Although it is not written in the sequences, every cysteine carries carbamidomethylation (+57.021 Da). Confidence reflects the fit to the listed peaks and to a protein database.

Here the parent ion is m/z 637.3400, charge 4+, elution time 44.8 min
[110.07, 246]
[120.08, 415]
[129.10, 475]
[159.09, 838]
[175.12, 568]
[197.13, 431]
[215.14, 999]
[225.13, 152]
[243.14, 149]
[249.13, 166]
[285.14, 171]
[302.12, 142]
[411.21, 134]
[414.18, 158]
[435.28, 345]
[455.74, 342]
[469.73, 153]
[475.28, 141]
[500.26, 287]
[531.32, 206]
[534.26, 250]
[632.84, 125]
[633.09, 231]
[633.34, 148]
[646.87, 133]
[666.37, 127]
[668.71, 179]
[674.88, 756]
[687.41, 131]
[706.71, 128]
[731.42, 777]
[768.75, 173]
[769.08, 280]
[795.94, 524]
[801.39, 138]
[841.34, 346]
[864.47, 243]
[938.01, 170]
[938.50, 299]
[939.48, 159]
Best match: ELWDKFHELGTEMIITKSGRR
Estimated confidence: 99%
Also possible: n/a
Formula: C113H180N32O33S; Precursor error: +7.8 ppm; Bond coverage: 10 of 20; Protein match: T-box transcription factor TBX20 (TBX20, Q9UMR3); Protein positions: 108-128; Observed mass: 2545.331 Da; Order taken from the database: E1-L2, D4-K5, G10-E12, M13-K17, S18-R20
Interpreted peaks: 215.14 = a2 | 159.09 = imm W | 731.42 = y13(2+) | 674.88 = y12(2+) | 175.12 = y1 | 795.94 = y14(2+) | 120.08 = imm F | 938.50 = y16(2+) isotope | 769.08 = y19(3+) isotope | 534.26 = b8-H2O(2+) | 110.07 = imm H | 864.47 = y15(2+) | 633.09 = p-NH3(4+) | 531.32 = y9(2+) | 768.75 = y19(3+) | 285.14 = int. FH | 938.01 = y16(2+) | 414.18 = int. FHE | 469.73 = b7-H2O(2+) | 225.13 = b2-H2O | 243.14 = b2 | 633.34 = p-NH3(4+) isotope | 302.12 = int. WD | 475.28 = y4 | 411.21 = b3-H2O | 706.71 = y18(3+) | 666.37 = y12-NH3(2+) | 632.84 = p-H2O(4+)

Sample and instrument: The sample under study is from Homo sapiens. Peptides were generated by digestion with trypsin. Ions fragmented via HCD.